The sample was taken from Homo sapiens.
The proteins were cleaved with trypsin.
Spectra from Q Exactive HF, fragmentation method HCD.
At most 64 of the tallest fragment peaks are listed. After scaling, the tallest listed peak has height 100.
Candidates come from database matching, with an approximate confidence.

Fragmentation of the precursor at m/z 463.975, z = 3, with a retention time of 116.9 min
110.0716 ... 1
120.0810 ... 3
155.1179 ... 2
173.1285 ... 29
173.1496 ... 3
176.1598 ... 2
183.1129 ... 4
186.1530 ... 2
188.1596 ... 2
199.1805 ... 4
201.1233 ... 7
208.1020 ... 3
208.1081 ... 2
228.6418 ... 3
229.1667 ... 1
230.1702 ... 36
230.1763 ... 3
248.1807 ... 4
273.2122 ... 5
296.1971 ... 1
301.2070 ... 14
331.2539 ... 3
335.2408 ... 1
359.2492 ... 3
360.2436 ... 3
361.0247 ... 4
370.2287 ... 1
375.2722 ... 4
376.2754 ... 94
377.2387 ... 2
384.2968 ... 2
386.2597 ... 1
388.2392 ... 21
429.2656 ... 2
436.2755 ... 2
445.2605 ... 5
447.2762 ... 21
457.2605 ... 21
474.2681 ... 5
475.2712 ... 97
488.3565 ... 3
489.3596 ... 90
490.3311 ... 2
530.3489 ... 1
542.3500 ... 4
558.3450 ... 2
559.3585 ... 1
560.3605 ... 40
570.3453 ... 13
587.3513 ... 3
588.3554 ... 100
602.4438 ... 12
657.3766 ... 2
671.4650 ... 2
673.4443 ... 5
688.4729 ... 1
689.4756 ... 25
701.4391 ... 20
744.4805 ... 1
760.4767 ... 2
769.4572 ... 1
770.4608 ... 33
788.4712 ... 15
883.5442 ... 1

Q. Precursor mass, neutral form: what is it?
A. 1388.903 Da, where the mass equals 3 times (m/z − 1.00728).

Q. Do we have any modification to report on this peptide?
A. Yes. The peptide carries the following: a TMT 6/10/11-plex tag on the N-terminus and a TMT 6/10/11-plex tag on K9.

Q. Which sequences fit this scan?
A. (+229.16)-ASSLISLLK(+229.16)
Confidence: near certain
Not ruled out: none

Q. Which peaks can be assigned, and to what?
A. y1+ = 376.2754, y2+ = 489.3596, y3+ = 602.4438, y4+ = 689.4756, b1+ = 301.2070, b2+ = 388.2392, b3+ = 475.2712, b4+ = 588.3554, b5+ = 701.4391, b6+ = 788.4712, y1-NH3+ = 359.2492, y4-H2O+ = 671.4650, b2-H2O+ = 370.2287, b3-H2O+ = 457.2605, b4-H2O+ = 570.3453, b6-H2O+ = 770.4608, b7-H2O+ = 883.5442, a1+ = 273.2122, a2+ = 360.2436, a3+ = 447.2762, a4+ = 560.3605, a5+ = 673.4443, a6+ = 760.4767, int(SL-CO) = 173.1285, int(SL-H2O) = 183.1129, int(SL) = 201.1233, tag ion = 230.1702

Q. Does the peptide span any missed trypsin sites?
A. It has none.

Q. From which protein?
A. Eukaryotic translation initiation factor 4 gamma 2 (EIF4G2, P78344), residues 600 to 608.

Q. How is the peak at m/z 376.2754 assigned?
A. m/z 376.2754 is due to y1+, that is, the last residue (K), charge 1+.